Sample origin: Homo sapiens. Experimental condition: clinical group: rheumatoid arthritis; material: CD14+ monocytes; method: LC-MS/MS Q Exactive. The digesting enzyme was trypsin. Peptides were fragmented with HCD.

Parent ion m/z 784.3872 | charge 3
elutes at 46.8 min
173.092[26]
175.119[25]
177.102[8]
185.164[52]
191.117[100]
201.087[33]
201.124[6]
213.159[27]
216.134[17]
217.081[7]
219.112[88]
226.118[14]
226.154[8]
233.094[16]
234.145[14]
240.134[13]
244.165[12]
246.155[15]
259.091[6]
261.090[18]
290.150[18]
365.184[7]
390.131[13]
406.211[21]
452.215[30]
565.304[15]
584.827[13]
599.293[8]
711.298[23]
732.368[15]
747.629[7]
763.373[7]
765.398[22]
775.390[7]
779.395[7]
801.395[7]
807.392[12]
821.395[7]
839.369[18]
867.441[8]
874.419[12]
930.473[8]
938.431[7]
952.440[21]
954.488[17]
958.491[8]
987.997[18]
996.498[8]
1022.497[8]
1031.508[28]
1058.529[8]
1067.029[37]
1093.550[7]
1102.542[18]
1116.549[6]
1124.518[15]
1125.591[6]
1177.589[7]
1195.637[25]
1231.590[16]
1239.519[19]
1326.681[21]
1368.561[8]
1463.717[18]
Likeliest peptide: FAASGGFLHHMAGLSSSKLSMSK (prob. 99%)
Modified residues: none
Molecular formula: C103H163N29O30S2
Theoretical neutral mass: 2350.1562 Da
Error: -7.0 ppm
Stretches of unproven order: G5-H9, A12-L14, S15-K18, S22-K23
Assignments: 234.145: y2 | 365.184: y3 | 452.215: y4 | 565.304: y5 | 954.488: y9 | 1195.637: y12 | 1326.681: y13 | 1463.717: y14 | 732.368: y14++ | 987.997: y19++ | 1031.508: y20++ | 1067.029: y21++ | 1102.542: y22++ | 219.112: b2 | 290.150: b3 | 216.134: y2-H2O | 1022.497: y20-H2O++ | 1058.529: y21-NH3++ | 1093.550: y22-H2O++ | 191.117: a2 | 201.124: int(LS)